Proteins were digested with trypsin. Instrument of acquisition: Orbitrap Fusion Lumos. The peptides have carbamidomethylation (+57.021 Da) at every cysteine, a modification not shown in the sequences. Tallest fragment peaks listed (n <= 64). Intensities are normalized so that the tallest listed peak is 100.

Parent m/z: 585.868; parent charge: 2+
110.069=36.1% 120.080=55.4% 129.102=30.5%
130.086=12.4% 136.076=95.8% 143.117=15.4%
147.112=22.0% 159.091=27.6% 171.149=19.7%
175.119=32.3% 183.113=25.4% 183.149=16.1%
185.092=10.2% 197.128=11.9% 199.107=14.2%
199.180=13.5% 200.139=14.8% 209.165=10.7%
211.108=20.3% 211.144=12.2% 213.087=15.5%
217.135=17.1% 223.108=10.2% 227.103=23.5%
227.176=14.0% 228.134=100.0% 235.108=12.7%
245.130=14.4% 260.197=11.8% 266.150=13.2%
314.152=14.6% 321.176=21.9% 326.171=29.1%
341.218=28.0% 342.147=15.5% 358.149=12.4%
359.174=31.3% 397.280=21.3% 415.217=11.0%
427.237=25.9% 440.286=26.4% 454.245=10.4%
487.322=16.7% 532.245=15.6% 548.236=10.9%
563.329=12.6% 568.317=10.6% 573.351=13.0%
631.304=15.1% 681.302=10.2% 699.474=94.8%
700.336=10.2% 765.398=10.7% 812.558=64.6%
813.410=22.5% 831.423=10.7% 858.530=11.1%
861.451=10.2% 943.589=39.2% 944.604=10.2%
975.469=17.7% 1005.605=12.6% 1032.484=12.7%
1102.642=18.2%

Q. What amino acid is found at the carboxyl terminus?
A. Lysine (K)

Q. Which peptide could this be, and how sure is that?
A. LNMILVQVLK 99%

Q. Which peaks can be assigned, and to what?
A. 147.11 [y1], 260.20 [y2], 487.32 [y4], 699.47 [y6], 812.56 [y7], 228.13 [b2], 359.17 [b3], 129.10 [y1-H2O], 130.09 [y1-NH3], 211.11 [b2-NH3], 342.15 [b3-NH3], 454.25 [b4-H2O], 568.32 [b5-NH3], 200.14 [a2], 341.22 [internal LVQ], 440.29 [internal LVQV]

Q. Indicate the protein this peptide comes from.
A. Exportin-1 (g.30983, A0A1B6ESV7, Cuerna arida), residues 125 to 134.

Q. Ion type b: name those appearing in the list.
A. b2 and b3.

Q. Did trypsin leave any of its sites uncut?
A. Zero missed sites.